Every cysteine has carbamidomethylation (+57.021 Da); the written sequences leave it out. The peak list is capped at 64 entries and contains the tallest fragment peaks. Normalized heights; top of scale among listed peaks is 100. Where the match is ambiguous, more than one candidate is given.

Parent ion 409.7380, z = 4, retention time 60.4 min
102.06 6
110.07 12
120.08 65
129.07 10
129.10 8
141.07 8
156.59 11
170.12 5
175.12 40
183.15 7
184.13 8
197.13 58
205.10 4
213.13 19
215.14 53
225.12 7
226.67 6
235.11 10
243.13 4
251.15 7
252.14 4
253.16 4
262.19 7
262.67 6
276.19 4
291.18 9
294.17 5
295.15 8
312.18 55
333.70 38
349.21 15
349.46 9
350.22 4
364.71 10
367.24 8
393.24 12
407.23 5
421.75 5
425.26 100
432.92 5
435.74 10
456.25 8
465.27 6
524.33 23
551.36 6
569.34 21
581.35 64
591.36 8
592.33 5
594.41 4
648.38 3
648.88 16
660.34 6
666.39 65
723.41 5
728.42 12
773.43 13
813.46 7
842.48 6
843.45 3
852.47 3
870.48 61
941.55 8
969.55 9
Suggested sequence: ELPLRLADFGVLHR - secure
Precursor mass error: -1.7 ppm; Backbone bonds with an ion: 10 of 13; Source protein: Threonine--tRNA ligase 1, cytoplasmic (TARS1, P26639); Precursor neutral mass: 1634.923 Da; Order not fixed by the main ion series: E1-L2, R5-A7
Peak annotations:
102.06 6 a1
110.07 12 immonium H
120.08 65 immonium F
129.07 10 unknown
129.10 8 unknown
141.07 8 unknown
156.59 11 y2^2+
170.12 5 unknown
175.12 40 y1
183.15 7 unknown
184.13 8 unknown
197.13 58 unknown
205.10 4 FG internal
213.13 19 y3^2+
215.14 53 a2
225.12 7 b2-18
226.67 6 unknown
235.11 10 unknown
243.13 4 b2
251.15 7 LH internal
252.14 4 unknown
253.16 4 unknown
262.19 7 unknown
262.67 6 y4^2+
276.19 4 unknown
291.18 9 y5^2+
294.17 5 y2-18
295.15 8 y2-17
312.18 55 y2
333.70 38 unknown
349.21 15 y12^4+
349.46 9 y12^4+ isotope
350.22 4 VLH internal
364.71 10 y6^2+
367.24 8 PLR internal
393.24 12 unknown
407.23 5 unknown
421.75 5 unknown
425.26 100 y3
432.92 5 y11^3+
435.74 10 unknown
456.25 8 RLAD internal
465.27 6 y12^3+
524.33 23 y4
551.36 6 PLRLA internal
569.34 21 unknown
581.35 64 y5
591.36 8 b5-18
592.33 5 y10^2+
594.41 4 unknown
648.38 3 unknown
648.88 16 y11^2+
660.34 6 unknown
666.39 65 PLRLAD internal
723.41 5 unknown
728.42 12 y6
773.43 13 unknown
813.46 7 unknown
842.48 6 unknown
843.45 3 y7
852.47 3 unknown
870.48 61 unknown
941.55 8 unknown
969.55 9 unknown

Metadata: Material from Homo sapiens was analysed. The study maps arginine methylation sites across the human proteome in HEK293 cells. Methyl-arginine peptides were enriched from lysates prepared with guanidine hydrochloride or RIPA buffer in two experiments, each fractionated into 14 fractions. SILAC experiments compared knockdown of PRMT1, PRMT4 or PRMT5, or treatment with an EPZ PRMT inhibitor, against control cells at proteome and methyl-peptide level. Experimental condition: strain: HEK293; material: cells; extract: total proteome; method: SILAC labelling; fraction: 11. The protease used was trypsin. The fragmentation method was HCD.